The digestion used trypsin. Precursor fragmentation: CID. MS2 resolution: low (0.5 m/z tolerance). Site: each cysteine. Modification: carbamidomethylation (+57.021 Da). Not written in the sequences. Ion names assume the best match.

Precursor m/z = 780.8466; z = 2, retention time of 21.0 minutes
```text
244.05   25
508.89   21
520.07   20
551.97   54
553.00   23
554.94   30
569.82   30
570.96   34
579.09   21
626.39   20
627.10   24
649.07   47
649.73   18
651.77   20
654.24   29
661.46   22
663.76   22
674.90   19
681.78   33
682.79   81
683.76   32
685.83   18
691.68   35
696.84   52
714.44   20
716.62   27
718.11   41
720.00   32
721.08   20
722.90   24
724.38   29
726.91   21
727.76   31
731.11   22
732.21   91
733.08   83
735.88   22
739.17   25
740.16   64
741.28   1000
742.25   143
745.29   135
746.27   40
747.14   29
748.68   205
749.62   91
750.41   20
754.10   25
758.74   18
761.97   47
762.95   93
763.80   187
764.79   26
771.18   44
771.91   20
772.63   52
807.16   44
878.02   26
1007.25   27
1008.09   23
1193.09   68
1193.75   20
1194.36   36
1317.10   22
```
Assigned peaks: 244.05 [y2 +PK], 520.07 [y4 +M(ox)E], 649.07 [y5 +E], 720.00 [y6 +A], 807.16 [y7 +S], 1007.25 [y9 +EA], 696.84 [y13^2], 745.29 [y14^2 +P], 754.10 [b8]
Leading candidate: APAQGEEASAEM(ox)EPK
Confidence in the match: 90%
PTMs: oxidation on M12 | Chemical formula: C63H101N17O27S | Calculated monoisotopic mass: 1559.6774 Da | Explained intensity: 11% | Bonds covered: 8 of 14 | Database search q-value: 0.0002 | Precursor neutral mass: 1559.679 Da | Residues the ladder does not order: A3-E6, E7-A8, M12-E13, P14-K15